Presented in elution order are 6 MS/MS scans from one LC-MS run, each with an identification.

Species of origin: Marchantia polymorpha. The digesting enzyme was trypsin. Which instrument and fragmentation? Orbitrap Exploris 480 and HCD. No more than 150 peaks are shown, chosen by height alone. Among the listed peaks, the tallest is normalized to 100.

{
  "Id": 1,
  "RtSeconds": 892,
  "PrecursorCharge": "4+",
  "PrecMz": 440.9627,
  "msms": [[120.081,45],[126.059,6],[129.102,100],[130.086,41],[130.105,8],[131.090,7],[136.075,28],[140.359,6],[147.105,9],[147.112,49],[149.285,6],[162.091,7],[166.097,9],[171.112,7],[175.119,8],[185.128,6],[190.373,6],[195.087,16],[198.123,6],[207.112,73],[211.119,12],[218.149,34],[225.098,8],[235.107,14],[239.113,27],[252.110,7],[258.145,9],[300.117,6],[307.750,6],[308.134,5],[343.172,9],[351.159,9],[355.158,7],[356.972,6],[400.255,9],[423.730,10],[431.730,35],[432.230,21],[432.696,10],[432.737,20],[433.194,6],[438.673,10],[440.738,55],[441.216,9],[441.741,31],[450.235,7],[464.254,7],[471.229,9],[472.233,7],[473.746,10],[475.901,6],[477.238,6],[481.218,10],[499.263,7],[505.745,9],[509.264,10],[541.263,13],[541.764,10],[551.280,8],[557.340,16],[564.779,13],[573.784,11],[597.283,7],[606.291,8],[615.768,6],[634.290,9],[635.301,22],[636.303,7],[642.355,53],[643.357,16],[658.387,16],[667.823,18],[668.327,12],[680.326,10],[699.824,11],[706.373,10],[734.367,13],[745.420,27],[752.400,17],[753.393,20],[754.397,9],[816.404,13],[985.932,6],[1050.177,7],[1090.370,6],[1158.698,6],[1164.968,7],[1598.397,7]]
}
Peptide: KSFSTEAGHSQHM(+15.99)VAK [0.99]
Error: -5.4 ppm | Stretches of unproven order: K1-F3, S10-H12, M13-V14
Peaks accounted for:
120.081 imm(F)
129.102 y1-H2O
130.086 y1-NH3
130.105 y1-H2O isotope
131.090 y1-NH3 isotope
147.112 y1
198.123 b2-H2O
218.149 y2
400.255 y4-CH4SO
450.235 b4
464.254 y4
473.746 y9-CH4SO^2+
477.238 y8^2+
505.745 y9^2+
509.264 y10-CH4SO^2+
541.263 y10^2+
541.764 y10^2+ isotope
551.280 b5
667.823 y13-CH4SO^2+
668.327 y13-CH4SO^2+ isotope
680.326 b6
699.824 y13^2+
752.400 y7-CH4SO
816.404 y7

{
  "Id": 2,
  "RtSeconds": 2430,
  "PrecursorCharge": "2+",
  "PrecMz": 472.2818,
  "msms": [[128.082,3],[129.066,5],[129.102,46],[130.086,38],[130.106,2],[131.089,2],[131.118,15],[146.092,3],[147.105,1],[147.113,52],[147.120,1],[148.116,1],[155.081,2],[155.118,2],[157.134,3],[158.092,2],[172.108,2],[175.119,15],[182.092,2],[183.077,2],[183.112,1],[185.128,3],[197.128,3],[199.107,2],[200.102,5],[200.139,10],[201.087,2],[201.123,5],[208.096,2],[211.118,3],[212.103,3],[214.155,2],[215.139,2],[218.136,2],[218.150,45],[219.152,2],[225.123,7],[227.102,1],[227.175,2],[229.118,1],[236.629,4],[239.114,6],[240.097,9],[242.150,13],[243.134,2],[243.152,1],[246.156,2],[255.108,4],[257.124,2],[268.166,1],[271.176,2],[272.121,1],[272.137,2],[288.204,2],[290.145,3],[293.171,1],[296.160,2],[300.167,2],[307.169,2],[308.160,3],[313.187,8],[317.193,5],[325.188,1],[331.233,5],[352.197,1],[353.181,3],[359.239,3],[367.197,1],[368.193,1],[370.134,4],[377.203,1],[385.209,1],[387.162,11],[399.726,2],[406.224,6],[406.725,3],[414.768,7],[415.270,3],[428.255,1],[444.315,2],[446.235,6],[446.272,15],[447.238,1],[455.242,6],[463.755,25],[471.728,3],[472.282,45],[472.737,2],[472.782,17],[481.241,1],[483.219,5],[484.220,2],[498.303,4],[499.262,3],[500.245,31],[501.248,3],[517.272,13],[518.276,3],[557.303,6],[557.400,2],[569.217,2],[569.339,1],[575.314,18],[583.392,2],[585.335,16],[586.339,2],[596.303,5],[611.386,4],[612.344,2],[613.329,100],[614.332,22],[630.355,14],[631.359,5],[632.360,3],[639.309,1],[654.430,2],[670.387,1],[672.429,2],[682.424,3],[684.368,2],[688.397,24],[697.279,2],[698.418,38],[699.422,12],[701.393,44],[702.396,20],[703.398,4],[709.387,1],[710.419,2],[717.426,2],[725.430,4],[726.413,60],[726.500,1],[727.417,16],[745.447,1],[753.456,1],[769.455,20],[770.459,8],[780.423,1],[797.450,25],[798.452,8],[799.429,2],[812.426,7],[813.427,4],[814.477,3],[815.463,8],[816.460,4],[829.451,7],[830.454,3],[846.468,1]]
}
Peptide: DRDILIAK [0.99]
Error: -0.8 ppm | Stretches of unproven order: none
Peaks accounted for:
129.102 y1-H2O
130.086 y1-NH3
130.106 y1-H2O isotope
131.089 y1-NH3 isotope
147.113 y1
148.116 y1 isotope
157.134 internal IA-CO
185.128 internal IA
200.139 y2-H2O
201.123 y2-NH3
218.150 y2
219.152 y2 isotope
227.175 internal IL
229.118 internal DI
255.108 b2-NH3
272.137 b2
307.169 b5^2+
331.233 y3
370.134 b3-NH3
387.162 b3
414.768 y7^2+
415.270 y7^2+ isotope
444.315 y4
472.282 parent^2+
472.782 parent^2+ isotope
483.219 b4-NH3
484.220 b4-NH3 isotope
498.303 internal RDIL
500.245 b4
501.248 b4 isotope
557.400 y5
585.335 a5
586.339 a5 isotope
596.303 b5-NH3
613.329 b5
614.332 b5 isotope
672.429 y6
698.418 a6
699.422 a6 isotope
709.387 b6-NH3
726.413 b6
727.417 b6 isotope
769.455 a7
770.459 a7 isotope
780.423 b7-NH3
797.450 b7
798.452 b7 isotope

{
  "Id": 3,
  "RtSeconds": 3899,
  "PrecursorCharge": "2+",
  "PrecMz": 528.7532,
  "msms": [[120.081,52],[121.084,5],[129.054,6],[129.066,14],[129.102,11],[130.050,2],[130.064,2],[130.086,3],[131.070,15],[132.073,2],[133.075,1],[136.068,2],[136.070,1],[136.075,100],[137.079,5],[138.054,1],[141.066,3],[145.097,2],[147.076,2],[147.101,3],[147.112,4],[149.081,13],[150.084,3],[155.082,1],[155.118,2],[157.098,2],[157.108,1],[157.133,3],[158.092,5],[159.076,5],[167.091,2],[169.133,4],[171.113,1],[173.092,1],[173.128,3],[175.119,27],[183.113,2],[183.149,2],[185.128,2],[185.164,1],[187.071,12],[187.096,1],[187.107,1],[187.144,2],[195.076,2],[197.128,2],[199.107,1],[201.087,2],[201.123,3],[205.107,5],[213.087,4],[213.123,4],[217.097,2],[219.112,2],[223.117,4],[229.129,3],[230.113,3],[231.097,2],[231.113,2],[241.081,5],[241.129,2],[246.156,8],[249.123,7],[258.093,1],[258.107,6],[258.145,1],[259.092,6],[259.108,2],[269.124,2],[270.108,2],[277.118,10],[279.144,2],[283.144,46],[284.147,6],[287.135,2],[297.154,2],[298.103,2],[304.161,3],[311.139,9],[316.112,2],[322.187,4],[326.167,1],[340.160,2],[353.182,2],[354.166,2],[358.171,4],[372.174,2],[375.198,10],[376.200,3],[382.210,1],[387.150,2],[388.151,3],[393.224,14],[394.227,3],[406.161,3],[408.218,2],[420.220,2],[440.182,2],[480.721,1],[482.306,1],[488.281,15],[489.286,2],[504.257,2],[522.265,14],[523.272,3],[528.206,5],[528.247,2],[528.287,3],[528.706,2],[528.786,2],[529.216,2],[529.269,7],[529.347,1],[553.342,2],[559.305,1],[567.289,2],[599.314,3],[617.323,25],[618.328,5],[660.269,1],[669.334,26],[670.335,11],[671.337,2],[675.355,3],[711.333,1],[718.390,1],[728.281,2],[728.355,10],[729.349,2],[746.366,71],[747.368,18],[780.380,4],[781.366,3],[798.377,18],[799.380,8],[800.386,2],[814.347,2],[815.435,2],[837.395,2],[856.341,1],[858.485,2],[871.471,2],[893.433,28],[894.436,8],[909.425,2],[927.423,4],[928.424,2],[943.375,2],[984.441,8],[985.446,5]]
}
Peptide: YFEELAER [0.99]
Error: -0.5 ppm | Stretches of unproven order: none
Peaks accounted for:
120.081 imm(F)
121.084 imm(F) isotope
136.075 imm(Y)
137.079 imm(Y) isotope
157.108 y1-H2O
157.133 internal LA-CO
158.092 y1-NH3
173.092 internal AE-CO
175.119 y1
185.128 internal LA
201.087 internal AE
231.097 internal EE-CO
241.081 internal EE-H2O
249.123 internal FE-CO
259.092 internal EE
259.108 internal FE-H2O
277.118 internal FE
283.144 a2
284.147 a2 isotope
287.135 y2-NH3
304.161 y2
311.139 b2
354.166 internal EEL-H2O
358.171 y3-NH3
372.174 internal EEL
375.198 y3
376.200 y3 isotope
388.151 internal FEE-H2O
406.161 internal FEE
440.182 b3
488.281 y4
489.286 y4 isotope
599.314 y5-H2O
617.323 y5
618.328 y5 isotope
728.355 y6-H2O
746.366 y6
747.368 y6 isotope
893.433 y7
894.436 y7 isotope

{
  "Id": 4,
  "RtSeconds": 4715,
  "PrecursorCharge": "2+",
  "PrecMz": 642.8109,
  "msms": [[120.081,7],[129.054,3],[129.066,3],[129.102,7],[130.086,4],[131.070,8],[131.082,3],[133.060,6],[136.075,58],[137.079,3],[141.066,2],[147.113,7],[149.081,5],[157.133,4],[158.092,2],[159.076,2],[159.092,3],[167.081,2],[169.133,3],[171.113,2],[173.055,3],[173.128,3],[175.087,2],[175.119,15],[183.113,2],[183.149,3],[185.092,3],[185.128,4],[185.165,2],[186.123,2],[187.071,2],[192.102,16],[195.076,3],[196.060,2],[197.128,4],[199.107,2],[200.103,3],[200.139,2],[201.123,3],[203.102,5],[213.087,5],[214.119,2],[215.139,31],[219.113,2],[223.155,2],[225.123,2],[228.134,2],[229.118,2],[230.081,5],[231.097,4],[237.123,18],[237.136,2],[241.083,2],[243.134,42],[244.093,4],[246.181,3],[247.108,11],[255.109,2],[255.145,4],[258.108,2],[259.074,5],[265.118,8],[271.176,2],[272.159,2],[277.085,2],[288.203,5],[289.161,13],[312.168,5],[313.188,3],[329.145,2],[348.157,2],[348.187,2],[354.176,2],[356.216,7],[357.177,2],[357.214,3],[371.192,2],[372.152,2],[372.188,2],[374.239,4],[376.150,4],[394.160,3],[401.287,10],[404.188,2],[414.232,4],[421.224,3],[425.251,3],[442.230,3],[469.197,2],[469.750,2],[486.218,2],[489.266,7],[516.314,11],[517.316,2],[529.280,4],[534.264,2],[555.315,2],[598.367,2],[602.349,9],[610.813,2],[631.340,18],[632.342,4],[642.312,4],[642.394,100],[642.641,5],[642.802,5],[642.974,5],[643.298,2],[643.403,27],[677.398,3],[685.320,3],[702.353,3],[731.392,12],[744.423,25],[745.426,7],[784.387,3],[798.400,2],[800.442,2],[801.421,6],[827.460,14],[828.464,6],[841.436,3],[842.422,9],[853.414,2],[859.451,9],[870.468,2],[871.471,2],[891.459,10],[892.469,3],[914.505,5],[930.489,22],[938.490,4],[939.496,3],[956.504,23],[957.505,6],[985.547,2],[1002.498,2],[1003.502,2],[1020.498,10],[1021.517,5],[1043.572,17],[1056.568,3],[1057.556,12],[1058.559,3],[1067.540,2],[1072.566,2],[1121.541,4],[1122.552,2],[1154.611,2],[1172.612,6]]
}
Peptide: YTEM(+15.99)LDDIIR [0.99]
Error: +0.4 ppm | Stretches of unproven order: none
Peaks accounted for:
136.075 imm(Y)
137.079 imm(Y) isotope
158.092 y1-NH3
175.119 y1
237.123 a2
247.108 b2-H2O
265.118 b2
271.176 y2-NH3
288.203 y2
376.150 b3-H2O
394.160 b3
401.287 y3
516.314 y4
517.316 y4 isotope
610.813 parent-CH4SO^2+
631.340 y5
632.342 y5 isotope
744.423 y6
745.426 y6 isotope
827.460 y7-CH4SO
828.464 y7-CH4SO isotope
891.459 y7
892.469 y7 isotope
956.504 y8-CH4SO
957.505 y8-CH4SO isotope
1002.498 y8-H2O
1003.502 y8-H2O isotope
1020.498 y8
1057.556 y9-CH4SO
1058.559 y9-CH4SO isotope
1121.541 y9
1122.552 y9 isotope
Likely co-fragmented peptide: IELAQELDQVK/2 at m/z 643.35, with y1 147.113, b2 243.134, y2 246.181, b3 356.216, y3 374.239, y4 489.266, b5 555.315, y5 602.349, y6 731.392, y7 859.451, y8 930.489, y9 1043.572, y10 1172.612

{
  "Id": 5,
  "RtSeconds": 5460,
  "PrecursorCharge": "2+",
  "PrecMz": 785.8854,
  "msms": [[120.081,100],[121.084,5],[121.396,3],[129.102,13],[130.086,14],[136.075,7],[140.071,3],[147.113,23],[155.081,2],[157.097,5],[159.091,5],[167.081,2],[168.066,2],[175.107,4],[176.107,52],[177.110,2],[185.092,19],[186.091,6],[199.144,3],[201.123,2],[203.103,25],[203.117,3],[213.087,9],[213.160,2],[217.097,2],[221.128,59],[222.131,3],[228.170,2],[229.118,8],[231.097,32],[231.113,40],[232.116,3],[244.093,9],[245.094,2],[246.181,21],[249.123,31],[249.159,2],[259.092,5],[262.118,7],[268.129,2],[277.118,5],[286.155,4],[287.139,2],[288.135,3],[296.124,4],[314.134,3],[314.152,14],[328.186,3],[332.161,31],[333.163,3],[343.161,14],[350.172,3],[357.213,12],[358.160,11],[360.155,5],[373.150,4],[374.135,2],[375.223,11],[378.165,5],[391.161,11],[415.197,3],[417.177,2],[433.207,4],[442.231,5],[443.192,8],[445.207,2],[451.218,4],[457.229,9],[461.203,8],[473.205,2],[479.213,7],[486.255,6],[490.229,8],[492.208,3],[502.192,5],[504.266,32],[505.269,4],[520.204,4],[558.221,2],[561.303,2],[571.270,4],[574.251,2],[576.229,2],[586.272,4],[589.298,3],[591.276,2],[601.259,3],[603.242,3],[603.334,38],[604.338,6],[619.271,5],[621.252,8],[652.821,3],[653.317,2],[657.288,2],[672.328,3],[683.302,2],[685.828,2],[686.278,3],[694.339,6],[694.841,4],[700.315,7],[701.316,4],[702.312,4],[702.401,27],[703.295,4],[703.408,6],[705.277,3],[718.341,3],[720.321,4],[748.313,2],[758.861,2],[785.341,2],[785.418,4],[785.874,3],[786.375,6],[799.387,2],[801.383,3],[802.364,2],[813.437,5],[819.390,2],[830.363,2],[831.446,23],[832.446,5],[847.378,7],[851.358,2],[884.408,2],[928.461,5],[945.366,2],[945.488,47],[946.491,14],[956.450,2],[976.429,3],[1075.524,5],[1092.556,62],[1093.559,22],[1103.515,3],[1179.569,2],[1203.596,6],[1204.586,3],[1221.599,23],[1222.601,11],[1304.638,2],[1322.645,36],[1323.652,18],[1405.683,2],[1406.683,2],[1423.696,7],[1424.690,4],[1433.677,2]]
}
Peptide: FTTEFNEVVEEVK [0.99]
Error: -0.0 ppm | Stretches of unproven order: none
Peaks accounted for:
120.081 imm(F)
121.084 imm(F) isotope
129.102 y1-H2O
130.086 y1-NH3
147.113 y1
175.107 internal TT-CO
185.092 internal TT-H2O
199.144 internal VV
201.123 internal EV-CO
203.103 internal TT
213.087 internal TE-H2O
221.128 a2
222.131 a2 isotope
228.170 y2-H2O
229.118 internal EV
231.097 internal TE
231.113 b2-H2O
232.116 b2-H2O isotope
244.093 internal NE
245.094 internal NE isotope
246.181 y2
249.123 b2
259.092 internal EE
262.118 internal FN
277.118 internal EF
328.186 internal EVV
332.161 b3-H2O
333.163 b3-H2O isotope
343.161 internal NEV
350.172 b3
357.213 y3-H2O
358.160 internal VEE
360.155 internal TEF-H2O
373.150 internal EFN-H2O
375.223 y3
378.165 internal TEF
391.161 internal EFN
442.231 internal NEVV
451.218 a4
457.229 internal EVVE
461.203 b4-H2O
479.213 b4
486.255 y4-H2O
490.229 internal FNEV
492.208 internal TEFN
504.266 y4
505.269 y4 isotope
520.204 internal EFNE
603.334 y5
604.338 y5 isotope
652.821 y11-H2O^2+
653.317 y11-H2O^2+ isotope
702.401 y6
703.408 y6 isotope
813.437 y7-H2O
831.446 y7
832.446 y7 isotope
851.358 b7-H2O
928.461 y8-NH3
945.488 y8
946.491 y8 isotope
1075.524 y9-NH3
1092.556 y9
1093.559 y9 isotope
1203.596 y10-H2O
1221.599 y10
1222.601 y10 isotope
1304.638 y11-H2O
1322.645 y11
1323.652 y11 isotope
1405.683 y12-H2O
1406.683 y12-H2O isotope
1423.696 y12
1424.690 y12 isotope

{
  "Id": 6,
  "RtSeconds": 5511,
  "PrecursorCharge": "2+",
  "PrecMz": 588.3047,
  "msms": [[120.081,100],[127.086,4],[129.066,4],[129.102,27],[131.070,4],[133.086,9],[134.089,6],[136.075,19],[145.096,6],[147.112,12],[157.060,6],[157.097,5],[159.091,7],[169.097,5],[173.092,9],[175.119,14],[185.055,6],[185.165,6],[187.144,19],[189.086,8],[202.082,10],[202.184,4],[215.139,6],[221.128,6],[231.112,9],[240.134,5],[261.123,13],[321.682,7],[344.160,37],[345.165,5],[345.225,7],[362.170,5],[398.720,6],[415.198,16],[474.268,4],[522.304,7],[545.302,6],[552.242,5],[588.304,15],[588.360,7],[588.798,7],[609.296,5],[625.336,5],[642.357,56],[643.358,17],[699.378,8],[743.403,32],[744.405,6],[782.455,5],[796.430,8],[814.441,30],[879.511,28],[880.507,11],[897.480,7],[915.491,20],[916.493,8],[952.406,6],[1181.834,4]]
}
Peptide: (+42.01)-AFTATPAELGR [0.99]
Error: -2.9 ppm | Stretches of unproven order: A1-F2, L9-G10
Peaks accounted for:
120.081 imm(F)
145.096 internal TA-CO
169.097 internal PA
173.092 internal TA
175.119 y1
261.123 b2
321.682 y6^2+
344.160 b3-H2O
345.165 b3-H2O isotope
345.225 y3
362.170 b3
398.720 y8-H2O^2+
415.198 b4-H2O
474.268 y4
545.302 y5
588.304 parent^2+
625.336 y6-NH3
642.357 y6
643.358 y6 isotope
743.403 y7
744.405 y7 isotope
796.430 y8-H2O
814.441 y8
897.480 y9-H2O
915.491 y9
916.493 y9 isotope